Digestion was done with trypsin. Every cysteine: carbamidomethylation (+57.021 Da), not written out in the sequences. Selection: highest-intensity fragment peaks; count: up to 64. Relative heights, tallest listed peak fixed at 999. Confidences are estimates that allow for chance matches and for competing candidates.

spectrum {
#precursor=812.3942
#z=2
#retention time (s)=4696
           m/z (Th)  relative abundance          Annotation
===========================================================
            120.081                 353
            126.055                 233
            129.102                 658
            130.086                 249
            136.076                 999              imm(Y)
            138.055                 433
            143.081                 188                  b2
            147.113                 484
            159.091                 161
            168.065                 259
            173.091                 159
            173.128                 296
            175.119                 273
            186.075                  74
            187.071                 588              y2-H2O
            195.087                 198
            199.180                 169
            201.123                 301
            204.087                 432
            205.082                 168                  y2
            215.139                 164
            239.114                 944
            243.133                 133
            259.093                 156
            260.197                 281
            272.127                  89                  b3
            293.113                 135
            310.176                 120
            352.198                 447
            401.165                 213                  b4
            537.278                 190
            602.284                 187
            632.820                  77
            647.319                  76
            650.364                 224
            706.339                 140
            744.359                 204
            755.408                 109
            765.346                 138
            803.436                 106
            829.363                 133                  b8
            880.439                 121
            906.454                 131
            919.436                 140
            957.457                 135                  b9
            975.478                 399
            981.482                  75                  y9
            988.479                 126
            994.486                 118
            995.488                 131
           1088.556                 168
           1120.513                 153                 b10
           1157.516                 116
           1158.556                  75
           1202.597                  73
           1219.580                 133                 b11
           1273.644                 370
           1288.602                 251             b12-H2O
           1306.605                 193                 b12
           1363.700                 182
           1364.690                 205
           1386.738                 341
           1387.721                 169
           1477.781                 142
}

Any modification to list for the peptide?
None to report.

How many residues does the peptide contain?
A total of 15 residues.

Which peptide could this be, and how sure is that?
AAEEIEADKYVSIEG
Estimated confidence: 0.99
Another precursor seems to contribute: THLANLPIYYEYK, charge 2, m/z 812.92; its peaks: 147.113 y1; 239.114 b2; 310.176 y2; 352.198 b3; 537.278 b5; 602.284 y4; 650.364 b6; 765.346 y5; 975.478 y7; 1273.644 y10